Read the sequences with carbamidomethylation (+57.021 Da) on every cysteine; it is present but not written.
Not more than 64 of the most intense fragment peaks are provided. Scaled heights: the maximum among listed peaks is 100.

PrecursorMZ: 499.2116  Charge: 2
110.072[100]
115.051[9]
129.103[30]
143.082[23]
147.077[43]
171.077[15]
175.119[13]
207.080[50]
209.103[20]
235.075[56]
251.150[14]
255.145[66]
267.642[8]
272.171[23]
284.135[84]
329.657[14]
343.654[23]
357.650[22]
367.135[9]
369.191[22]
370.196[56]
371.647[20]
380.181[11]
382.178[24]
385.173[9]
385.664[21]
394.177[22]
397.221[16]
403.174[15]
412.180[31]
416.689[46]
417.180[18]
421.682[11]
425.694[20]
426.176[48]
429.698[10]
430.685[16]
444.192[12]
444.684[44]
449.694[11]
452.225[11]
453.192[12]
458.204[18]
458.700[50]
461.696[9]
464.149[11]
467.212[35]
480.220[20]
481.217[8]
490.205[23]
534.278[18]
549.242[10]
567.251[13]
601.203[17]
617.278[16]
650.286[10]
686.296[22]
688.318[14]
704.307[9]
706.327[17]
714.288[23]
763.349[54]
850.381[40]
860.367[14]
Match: M[Oxidation]SGGDHIHAG
Match confidence: 99%
Theoretical neutral mass: 996.4083 Da
Cleavages seen: 8 of 9
Protein: Ribulose bisphosphate carboxylase large chain (rbcL, P06292)
Protein's organism: Marchantia polymorpha
Order not fixed by the main ion series: G4-D5
Annotated peaks:
Imm-H	110.072
int GG	115.051
y2+	147.077
b2-CH4SO+	171.077
a2+	207.080
int HA	209.103
b2+	235.075
int HI	251.150
y5++	267.642
y3+	284.135
b7++	357.650
int GGDH	367.135
y8++	382.178
y4+	397.221
y9-H2O++	416.689
y9++	425.694
b8++	426.176
b9++	461.696
b5+	464.149
precursor-CH4SO++	467.212
precursor-H2O++	490.205
y5+	534.278
b6+	601.203
b7-CH4SO+	650.286
a7+	686.296
y7-H2O+	688.318
y7+	706.327
b7+	714.288
y8+	763.349
y9+	850.381

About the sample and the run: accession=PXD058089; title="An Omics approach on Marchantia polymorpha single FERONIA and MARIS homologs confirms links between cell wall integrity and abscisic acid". organism=Marchantia polymorpha. Sample details: run type: fraction series; material: thallus with rhizoids; pooled conditions: Tak-1, Tak-2, Mpfer-1, Mpmri-1; extract: strong cation exchange fractionation; fraction: SCX fraction 7. The peptides result from digestion with trypsin. Spectra were recorded on Q Exactive Plus using HCD fragmentation.